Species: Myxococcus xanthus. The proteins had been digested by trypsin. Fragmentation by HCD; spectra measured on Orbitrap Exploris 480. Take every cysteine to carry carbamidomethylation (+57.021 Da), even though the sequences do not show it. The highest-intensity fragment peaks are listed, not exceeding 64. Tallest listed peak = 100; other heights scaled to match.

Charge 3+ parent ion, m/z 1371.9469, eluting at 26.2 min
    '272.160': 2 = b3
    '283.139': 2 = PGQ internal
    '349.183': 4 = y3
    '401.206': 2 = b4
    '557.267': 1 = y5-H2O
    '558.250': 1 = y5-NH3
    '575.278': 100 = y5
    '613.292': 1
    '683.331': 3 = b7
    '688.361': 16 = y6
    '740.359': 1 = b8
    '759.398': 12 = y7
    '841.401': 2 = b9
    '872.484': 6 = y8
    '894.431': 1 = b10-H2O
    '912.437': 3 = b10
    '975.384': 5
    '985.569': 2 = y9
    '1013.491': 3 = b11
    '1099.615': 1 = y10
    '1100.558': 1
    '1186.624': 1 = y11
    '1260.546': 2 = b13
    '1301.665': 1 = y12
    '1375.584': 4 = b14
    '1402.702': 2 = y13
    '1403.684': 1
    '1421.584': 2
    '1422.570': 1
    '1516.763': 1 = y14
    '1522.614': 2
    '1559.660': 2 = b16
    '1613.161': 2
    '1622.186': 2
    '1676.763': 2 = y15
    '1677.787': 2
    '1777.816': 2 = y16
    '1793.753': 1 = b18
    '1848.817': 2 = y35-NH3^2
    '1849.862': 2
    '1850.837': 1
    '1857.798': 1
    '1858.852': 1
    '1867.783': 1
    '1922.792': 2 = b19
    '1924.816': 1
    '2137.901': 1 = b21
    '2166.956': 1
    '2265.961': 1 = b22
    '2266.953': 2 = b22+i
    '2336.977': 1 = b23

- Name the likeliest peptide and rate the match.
  SLAEPGQGTATSCDPSSFESQQATCNTDSNLLAIPESSR [almost certain]

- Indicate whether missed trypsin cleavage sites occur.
  Count: 0.

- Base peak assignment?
  m/z: 575.278 | Ion: y5 | Description: the last 5 residues (PESSR), charge 1+

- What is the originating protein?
  TonB-dependent transporter Oar (oar, P38370), residues 702 to 740.

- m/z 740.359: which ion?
  m/z 740.359 = b8; the first 8 residues (SLAEPGQG), charge 1+.